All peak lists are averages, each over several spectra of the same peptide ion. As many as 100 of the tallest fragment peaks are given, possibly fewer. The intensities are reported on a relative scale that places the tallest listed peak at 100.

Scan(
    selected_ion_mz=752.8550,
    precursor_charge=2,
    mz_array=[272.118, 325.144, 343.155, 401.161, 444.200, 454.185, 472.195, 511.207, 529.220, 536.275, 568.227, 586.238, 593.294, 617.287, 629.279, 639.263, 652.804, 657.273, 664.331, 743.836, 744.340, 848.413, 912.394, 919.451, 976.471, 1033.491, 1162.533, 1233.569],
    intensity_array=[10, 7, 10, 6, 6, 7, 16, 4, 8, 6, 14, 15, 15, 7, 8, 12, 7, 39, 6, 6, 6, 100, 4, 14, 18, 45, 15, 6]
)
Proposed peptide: EAAAEGGAPSAGPTYR
Confidence in the match: secure, 99%
Modifications: none; Chemical formula: C63H97N19O24; Calculated monoisotopic mass: 1503.6954 Da; Backbone bonds with an ion: 10 of 15; Residues whose order the peaks leave open: E1-A2, P9-S10, P13-R16
Ions assigned: 272.12 (b(3)), 325.14 (b(4)-18), 343.16 (b(4)), 444.20 (a(5)), 454.19 (b(5)-18), 472.20 (b(5)), 511.21 (b(6)-18), 529.22 (b(6)), 536.28 (y(4)), 568.23 (b(7)-18), 586.24 (b(7)), 593.29 (y(5)), 617.29 (y(13)^2), 629.28 (a(8)), 639.26 (b(8)-18), 652.80 (y(14)^2), 657.27 (b(8)), 664.33 (y(6)), 743.84 (precursor-18^2), 744.34 (precursor-18^2 isotope), 848.41 (y(8)), 912.39 (b(11)), 919.45 (y(9)), 976.47 (y(10)), 1033.49 (y(11)), 1162.53 (y(12)), 1233.57 (y(13))

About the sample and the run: The sample is from Zea mays. Frag. method: CID.